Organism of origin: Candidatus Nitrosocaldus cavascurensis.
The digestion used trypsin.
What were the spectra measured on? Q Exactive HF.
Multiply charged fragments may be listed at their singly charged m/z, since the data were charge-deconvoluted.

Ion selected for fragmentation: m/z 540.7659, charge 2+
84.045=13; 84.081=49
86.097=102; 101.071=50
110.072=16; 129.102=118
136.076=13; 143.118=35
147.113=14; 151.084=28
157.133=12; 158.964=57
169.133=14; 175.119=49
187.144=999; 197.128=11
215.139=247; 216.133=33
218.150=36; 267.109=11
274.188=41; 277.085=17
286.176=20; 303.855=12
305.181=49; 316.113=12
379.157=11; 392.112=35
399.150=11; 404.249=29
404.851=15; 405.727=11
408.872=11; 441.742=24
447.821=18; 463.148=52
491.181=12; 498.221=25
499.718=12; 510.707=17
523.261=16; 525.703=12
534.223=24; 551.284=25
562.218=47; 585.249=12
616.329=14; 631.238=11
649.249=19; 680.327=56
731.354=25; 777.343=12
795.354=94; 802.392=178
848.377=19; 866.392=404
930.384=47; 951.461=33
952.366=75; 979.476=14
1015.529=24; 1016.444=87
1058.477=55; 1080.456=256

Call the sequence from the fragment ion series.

With a charge of 2+, the precursor at m/z 540.7659 amounts to 1079.517 Da as a neutral molecule.

With water plus a proton (19.018) as the starting point, the y ladder from the C-terminus reads:
y2 218.150: +199.132 = maybe A + K; order not shown
y3 305.181: +87.031 = S
y4 404.249: +99.068 = V
y5 551.284: +147.035 = M(+15.99)
y6 680.327: +129.043 = E
y7 795.354: +115.027 = D
y8 866.392: +71.038 = A
y9 979.476: +113.084 = L/I
Last y ion to MH+: 101.05 = T

b ladder from the N-terminus, baseline proton = 1.007:
b2 215.139: +214.132 = maybe L/I + T; order not shown
b3 286.176: +71.037 = A

Putting the steps together: TLADEM[Oxidation]VS<199.132>. This is not a full sequence. L stands for leucine or isoleucine, which have the same mass.

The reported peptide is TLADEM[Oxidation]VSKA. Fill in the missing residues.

KA accounts for the 199.132 gap (calc. 199.132).
Total: 1079.517 Da calculated, 1079.517 Da from the precursor.

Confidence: 99%
What each peak is: 218.150 is y2, 305.181 is y3, 404.249 is y4, 551.284 is y5, 680.327 is y6, 795.354 is y7, 866.392 is y8, 979.476 is y9, 215.139 is b2, 286.176 is b3, 616.329 is y6-CH4SO, 731.354 is y7-CH4SO, 777.343 is y7-H2O, 802.392 is y8-CH4SO, 848.377 is y8-H2O, 197.128 is b2-H2O, 187.144 is a2, 216.133 is SK internal, 277.085 is EM[Oxidation] internal, 316.113 is ADE internal, 392.112 is DEM[Oxidation] internal, 463.148 is ADEM[Oxidation] internal, 491.181 is DEM[Oxidation]V internal, 84.045 is Imm-E-H2O, 84.081 is Imm-K-NH3, 86.097 is Imm-L/I